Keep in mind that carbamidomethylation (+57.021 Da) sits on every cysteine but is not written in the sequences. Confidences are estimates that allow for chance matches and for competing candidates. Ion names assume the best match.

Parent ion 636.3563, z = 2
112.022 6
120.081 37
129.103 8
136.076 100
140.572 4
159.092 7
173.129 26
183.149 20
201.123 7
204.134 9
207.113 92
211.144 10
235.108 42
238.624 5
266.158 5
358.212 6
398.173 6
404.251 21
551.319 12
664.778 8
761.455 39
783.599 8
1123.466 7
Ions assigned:
ion	m/z
y2 +GK	204.13
y4 +SL	404.25
y5 +F	551.32
y7 +PL	761.46
b2 +SF	235.11
b3 +Y	398.17
y1-H2O	129.10
a2	207.11
internal SL-CO	173.13
internal LP-CO	183.15
internal SL	201.12
internal LP	211.14
internal PLF	358.21
immonium F	120.08
immonium Y	136.08
Best hit: SFYLPLFSLGK
Confidence in the match: very high
Could also be: n/a
Modified residues: none
Molecular formula: C64H94N12O15
Monoisotopic mass: 1270.6962 Da
Mass error: +1.5 ppm
Matched intensity: 90%
Bonds covered: 6 of 10
Measured neutral mass: 1270.698 Da
Residues whose order the peaks leave open: S1-F2, P5-L6, S8-L9, G10-K11

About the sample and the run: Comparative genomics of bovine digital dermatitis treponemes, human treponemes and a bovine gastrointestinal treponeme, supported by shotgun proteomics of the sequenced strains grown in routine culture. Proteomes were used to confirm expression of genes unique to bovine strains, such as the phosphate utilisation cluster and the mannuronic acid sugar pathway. Conditions of this sample: organism: Treponema pedis; material: cell pellet. The peptides come from proteins digested with trypsin. The spectra were recorded on Q Exactive.